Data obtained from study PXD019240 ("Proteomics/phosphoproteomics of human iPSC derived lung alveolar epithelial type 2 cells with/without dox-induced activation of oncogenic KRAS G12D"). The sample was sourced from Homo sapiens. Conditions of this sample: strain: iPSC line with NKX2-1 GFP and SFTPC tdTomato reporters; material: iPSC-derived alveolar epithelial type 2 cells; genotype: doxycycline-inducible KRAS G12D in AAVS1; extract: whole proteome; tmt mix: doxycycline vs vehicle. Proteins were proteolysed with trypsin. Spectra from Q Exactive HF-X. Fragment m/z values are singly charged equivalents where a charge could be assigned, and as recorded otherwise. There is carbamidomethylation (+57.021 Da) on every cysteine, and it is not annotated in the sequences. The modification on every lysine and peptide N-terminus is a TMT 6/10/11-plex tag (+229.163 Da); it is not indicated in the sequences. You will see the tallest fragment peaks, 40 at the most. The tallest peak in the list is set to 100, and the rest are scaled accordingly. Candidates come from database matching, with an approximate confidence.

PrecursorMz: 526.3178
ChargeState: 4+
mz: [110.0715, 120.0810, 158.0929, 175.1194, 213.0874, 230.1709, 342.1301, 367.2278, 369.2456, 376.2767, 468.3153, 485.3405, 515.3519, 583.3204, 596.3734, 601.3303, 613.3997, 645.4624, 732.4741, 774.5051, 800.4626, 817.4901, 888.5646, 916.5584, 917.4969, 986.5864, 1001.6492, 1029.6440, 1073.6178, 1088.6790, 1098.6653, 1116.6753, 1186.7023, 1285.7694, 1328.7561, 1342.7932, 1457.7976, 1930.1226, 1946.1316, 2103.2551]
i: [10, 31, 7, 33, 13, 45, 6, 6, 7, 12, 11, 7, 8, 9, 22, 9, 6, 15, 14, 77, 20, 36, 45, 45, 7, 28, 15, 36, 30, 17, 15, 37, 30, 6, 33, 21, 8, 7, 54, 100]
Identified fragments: 175.12 = y1, 645.46 = y3, 774.51 = y4, 986.59 = y6, 1073.62 = y7, 1186.70 = y8, 1285.77 = y9, 1342.79 = y10, 485.34 = b2, 613.40 = b3, 817.49 = b5, 916.56 = b6, 1029.64 = b7, 1116.68 = b8, 1328.76 = b10, 1457.80 = b11, 158.09 = y1-NH3, 515.35 = y2-NH3, 468.32 = b2-NH3, 596.37 = b3-NH3, 800.46 = b5-NH3, 1098.67 = b8-H2O, 888.56 = a6, 1001.65 = a7, 1088.68 = a8, 213.09 = int(PD), 342.13 = int(PDE), 120.08 = immonium F, 230.17 = intact tag
Peptide matches:
#1 RVQFGVLSPDELKR - 0.99
PTMs: only the fixed ones
Molecular formula: C89[13C]8H162N24[15N]2O25
Mass error: +0.4 ppm
Share of listed intensity explained: 75%
Backbone bonds with an ion: 10 of 13
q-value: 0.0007
Protein match: DNA-directed RNA polymerase II subunit RPB1 (POLR2A, P24928)
Protein's organism: Homo sapiens